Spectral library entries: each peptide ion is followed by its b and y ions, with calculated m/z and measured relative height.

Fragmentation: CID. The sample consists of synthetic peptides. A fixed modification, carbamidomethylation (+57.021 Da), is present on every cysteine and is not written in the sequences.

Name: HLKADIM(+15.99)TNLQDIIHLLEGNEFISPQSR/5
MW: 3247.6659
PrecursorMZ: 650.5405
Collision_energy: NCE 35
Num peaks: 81
189.108 1 b5^3+
190.126 1 b3^2+
225.645 1 b4^2+
244.135 3 y4^2+
251.150 1 b2
262.151 1 y2
283.158 1 b5^2+
287.651 3 y5^2+
344.193 3 y6^2+
347.511 1 b9^3+
379.245 1 b3
385.206 1 b10^3+
390.210 1 y3
413.218 1 b7^2+
417.727 3 y7^2+
450.282 1 b4
463.742 1 b8^2+
466.234 1 b12^3+
482.248 1 y8^2+
487.262 16 y4
503.929 1 b13^3+
539.270 1 y9^2+
541.624 1 b14^3+
565.309 3 b5
567.781 1 y10^2+
574.294 38 y5
577.305 2 b10^2+
580.641 1 y15^3+
587.310 1 b15^3+
618.335 2 y16^3+
625.005 3 b16^3+
632.302 17 y11^2+
641.335 13 b11^2+
656.678 1 y17^3+
662.700 4 b17^3+
678.393 1 b6
687.378 23 y6
698.848 2 b12^2+
705.714 7 b18^3+
724.721 3 b19^3+
737.059 1 y19^3+
745.386 1 y13^2+
755.390 1 b13^2+
762.735 8 b20^3+
775.073 2 y20^3+
805.749 100 b21^3+
808.755 1 y21^3+
811.932 1 b14^2+
825.429 1 b7
834.447 4 y7
854.772 48 b22^3+
857.767 1 y22^3+
870.457 1 y15^2+
892.467 9 b23^3+
895.462 1 y23^3+
921.478 3 b24^3+
926.476 1 b8
933.804 1 y24^3+
937.004 1 b16^2+
953.828 1 b25^3+
957.483 1 y25^3+
963.489 1 y8
984.513 1 y17^2+
993.546 3 b17^2+
996.515 1 b26^3+
1025.525 1 b27^3+
1037.876 1 y27^3+
1040.519 1 b9
1048.542 1 y18^2+
1058.067 5 b18^2+
1077.532 1 y9
1086.578 1 b19^2+
1134.554 1 y10
1143.599 1 b20^2+
1153.603 1 b10
1208.120 3 b21^2+
1263.596 1 y11
1281.655 1 b22^2+
1281.662 1 b11
1396.689 1 b12
1537.784 1 b27^2+

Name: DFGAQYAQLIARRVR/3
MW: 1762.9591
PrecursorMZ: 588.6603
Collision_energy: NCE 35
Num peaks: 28
175.119 1 y1
263.103 5 b2
274.187 1 y2
320.124 7 b3
329.217 1 y5^2+
385.759 1 y6^2+
391.161 3 b4
430.288 1 y3
442.301 1 y7^2+
506.330 2 y8^2+
519.220 1 b5
541.849 8 y9^2+
623.381 16 y10^2+
667.846 1 b12^2+
682.283 1 b6
687.410 35 y11^2+
722.928 14 y12^2+
745.897 1 b13^2+
751.439 100 y13^2+
770.511 1 y6
795.431 3 b14^2+
824.973 1 y14^2+
881.379 1 b8
883.595 1 y7
994.463 1 b9
1011.653 1 y8
1107.547 1 b10
1334.685 1 b12

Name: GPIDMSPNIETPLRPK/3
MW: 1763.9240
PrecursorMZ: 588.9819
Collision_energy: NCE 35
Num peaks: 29
244.166 2 y2
257.179 1 y4^2+
268.166 16 b3
305.705 8 y5^2+
356.229 10 y6^2+
383.193 21 b4
400.267 2 y3
420.751 2 y7^2+
477.293 1 y8^2+
513.351 3 y4
514.233 24 b5
534.314 2 y9^2+
601.265 4 b6
610.404 21 y5
626.356 89 y11^2+
691.877 100 y12^2+
698.318 1 b7
711.451 13 y6
761.390 32 b14^2+
809.917 1 b15^2+
812.361 7 b8
840.494 6 y7
854.459 1 y15^2+
925.445 3 b9
953.578 1 y8
1054.487 3 b10
1067.621 1 y9
1155.535 1 b11
1164.674 1 y10